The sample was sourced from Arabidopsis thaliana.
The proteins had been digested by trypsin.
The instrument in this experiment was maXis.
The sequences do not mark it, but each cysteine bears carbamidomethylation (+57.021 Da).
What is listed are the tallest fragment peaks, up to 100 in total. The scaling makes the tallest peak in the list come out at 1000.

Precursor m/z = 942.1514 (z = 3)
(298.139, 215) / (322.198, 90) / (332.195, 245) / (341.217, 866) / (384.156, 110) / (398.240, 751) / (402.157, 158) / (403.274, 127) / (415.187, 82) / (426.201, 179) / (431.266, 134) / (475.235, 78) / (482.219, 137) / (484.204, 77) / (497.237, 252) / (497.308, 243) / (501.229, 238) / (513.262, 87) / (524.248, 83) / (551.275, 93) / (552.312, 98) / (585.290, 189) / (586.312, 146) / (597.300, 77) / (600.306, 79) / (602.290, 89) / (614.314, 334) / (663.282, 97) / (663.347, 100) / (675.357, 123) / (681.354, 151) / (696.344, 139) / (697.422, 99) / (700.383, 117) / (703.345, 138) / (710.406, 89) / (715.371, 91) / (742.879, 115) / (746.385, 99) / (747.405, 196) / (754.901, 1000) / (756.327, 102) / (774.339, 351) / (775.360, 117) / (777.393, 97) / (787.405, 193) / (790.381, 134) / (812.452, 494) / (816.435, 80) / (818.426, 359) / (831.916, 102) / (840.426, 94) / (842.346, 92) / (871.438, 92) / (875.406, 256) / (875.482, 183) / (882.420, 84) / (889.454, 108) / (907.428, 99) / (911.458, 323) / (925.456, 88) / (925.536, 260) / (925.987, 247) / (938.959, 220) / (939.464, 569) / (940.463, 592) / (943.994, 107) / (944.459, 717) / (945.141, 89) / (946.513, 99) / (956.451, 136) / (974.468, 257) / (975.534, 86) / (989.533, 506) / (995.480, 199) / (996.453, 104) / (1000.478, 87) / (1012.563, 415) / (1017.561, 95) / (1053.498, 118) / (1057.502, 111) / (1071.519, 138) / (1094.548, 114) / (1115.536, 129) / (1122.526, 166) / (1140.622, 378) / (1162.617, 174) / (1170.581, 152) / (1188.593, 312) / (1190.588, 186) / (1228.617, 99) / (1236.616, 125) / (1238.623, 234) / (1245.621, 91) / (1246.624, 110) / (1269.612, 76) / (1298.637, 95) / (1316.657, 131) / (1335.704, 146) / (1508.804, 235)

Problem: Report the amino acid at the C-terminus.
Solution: It is lysine (K).

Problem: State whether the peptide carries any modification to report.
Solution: No, none.

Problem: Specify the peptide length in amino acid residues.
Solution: 28 residues long.

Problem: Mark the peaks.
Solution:
ion	m/z
y3	341.217
y4	398.240
y5	497.308
y7	697.422
y8	812.452
y9	925.536
y10	1012.563
y11	1140.622
y15	1508.804
y15 2+	754.901
y18 2+	875.482
y19 2+	925.987
y20 2+	975.534
y23 2+	1162.617
b4	402.157
b5	501.229
b6	614.314
b7	774.339
b8	875.406
b9	974.468
b11	1188.593
b12	1245.621
b13	1316.657
y15-NH3 2+	746.385
y21-NH3 2+	1017.561
b4-H2O	384.156
b5-NH3	484.204
b7-H2O	756.327
b9-H2O	956.451
b10-H2O	1057.502
b11-H2O	1170.581
b13-H2O	1298.637
int PAE	298.139
int PAEAQ	497.237
b12 isotope	1246.624

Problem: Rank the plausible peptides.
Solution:
- GDTQVLCTVTLGAPAEAQSLDSLVGPPK - very high, 99%

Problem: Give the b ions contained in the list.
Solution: b4, b5, b6, b7, b8, b9, b11, b12 and b13.

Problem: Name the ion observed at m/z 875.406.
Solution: Assignment for m/z 875.406: b8, i.e. the first 8 residues (GDTQVLCT), charge 1+.

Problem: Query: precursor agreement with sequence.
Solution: Calculated m/z: 942.1514; error: 0.0 ppm.

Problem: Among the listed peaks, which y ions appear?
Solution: y3, y4, y5, y7, y8, y9, y10, y11, y15, y18, y19, y20 and y23.